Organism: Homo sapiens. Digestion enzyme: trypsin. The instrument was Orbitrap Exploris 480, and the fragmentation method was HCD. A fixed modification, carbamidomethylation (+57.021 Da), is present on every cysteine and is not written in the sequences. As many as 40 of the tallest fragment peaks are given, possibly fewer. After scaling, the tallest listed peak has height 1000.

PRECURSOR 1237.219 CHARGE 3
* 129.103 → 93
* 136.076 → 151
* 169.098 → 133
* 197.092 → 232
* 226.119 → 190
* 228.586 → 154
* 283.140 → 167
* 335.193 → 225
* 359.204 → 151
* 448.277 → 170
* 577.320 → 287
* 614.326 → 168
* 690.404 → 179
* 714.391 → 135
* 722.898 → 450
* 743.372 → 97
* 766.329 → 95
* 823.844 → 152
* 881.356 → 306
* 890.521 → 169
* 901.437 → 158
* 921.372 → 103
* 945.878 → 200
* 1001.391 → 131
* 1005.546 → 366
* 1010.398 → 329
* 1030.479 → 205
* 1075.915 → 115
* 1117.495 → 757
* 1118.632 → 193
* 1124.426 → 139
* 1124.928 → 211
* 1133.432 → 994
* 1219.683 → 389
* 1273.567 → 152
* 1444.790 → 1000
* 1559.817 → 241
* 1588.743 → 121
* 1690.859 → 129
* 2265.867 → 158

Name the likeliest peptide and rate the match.
RKEAEGTEEGGEEEDDEEMDPQTIDSLIELSTK
P(correct): 0.99

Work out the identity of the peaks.
129.103 [y1-H2O], 226.119 [internal PQ], 335.193 [y3], 448.277 [y4], 577.320 [y5], 614.326 [b5], 690.404 [y6], 714.391 [y13-NH3 2+], 722.898 [y13 2+], 766.329 [b14 2+], 823.844 [b15 2+], 881.356 [b16 2+], 890.521 [y8], 901.437 [b8], 945.878 [b17 2+], 1001.391 [b18-H2O 2+], 1005.546 [y9], 1010.398 [b18 2+], 1030.479 [b9], 1075.915 [b19 2+], 1118.632 [y10], 1124.426 [b20-H2O 2+], 1124.928 [b20-NH3 2+], 1133.432 [b20 2+], 1219.683 [y11], 1273.567 [b12], 1444.790 [y13], 1559.817 [y14], 1690.859 [y15], 2265.867 [b20]

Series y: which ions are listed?
y3, y4, y5, y6, y8, y9, y10, y11, y13, y14 and y15.

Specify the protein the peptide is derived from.
Neurosecretory protein VGF (VGF, O15240), residues 429 to 461.

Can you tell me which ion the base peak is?
m/z 1444.790, ion y13, the last 13 residues (PQTIDSLIELSTK), charge 1+.

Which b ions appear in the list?
b5, b8, b9, b12, b14, b15, b16, b17, b18, b19 and b20.